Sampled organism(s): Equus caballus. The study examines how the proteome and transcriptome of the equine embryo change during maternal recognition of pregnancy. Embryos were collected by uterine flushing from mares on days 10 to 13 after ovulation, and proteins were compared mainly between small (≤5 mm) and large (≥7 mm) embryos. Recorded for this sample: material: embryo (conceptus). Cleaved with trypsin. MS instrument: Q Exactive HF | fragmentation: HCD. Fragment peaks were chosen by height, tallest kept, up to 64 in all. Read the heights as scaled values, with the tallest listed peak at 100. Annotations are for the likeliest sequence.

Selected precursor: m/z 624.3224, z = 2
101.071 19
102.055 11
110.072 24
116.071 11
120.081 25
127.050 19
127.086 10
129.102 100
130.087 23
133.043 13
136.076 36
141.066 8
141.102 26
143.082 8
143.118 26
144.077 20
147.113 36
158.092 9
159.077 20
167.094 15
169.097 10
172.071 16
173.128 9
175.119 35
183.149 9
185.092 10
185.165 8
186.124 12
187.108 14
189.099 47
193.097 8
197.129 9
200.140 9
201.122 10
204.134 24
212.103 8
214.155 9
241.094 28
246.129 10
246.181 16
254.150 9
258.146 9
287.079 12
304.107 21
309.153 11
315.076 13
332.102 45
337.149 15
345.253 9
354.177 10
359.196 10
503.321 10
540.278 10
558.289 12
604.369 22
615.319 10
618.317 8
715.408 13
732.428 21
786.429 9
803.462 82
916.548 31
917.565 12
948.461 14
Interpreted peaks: y1 = 147.113, y2 = 246.181, y3 = 345.253, y5 = 503.321, y6 = 604.369, y7 = 732.428, y8 = 803.462, y9 = 916.548, b1 = 172.071, b2 = 332.102, y1-H2O = 129.102, y1-NH3 = 130.087, y7-NH3 = 715.408, y8-NH3 = 786.429, b2-NH3 = 315.076, a1 = 144.077, a2 = 304.107, prec-H2O²⁺ = 615.319, int SAV = 258.146, int TSAV = 359.196, Q immonium = 101.071, C(cam) immonium = 133.043
Putative peptide: [Carbamidomethyl]-NC[Carbamidomethyl]IAQTSAVVK
Certainty: probable
Mods: carbamidomethylation on the N-terminus and carbamidomethylation on C2; Elemental formula: C51H90N16O18S; Monoisotopic mass: 1246.6340 Da; Share of listed intensity explained: 46%; Bond coverage: 9 of 10; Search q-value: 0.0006; Order not fixed by the main ion series: S7-A8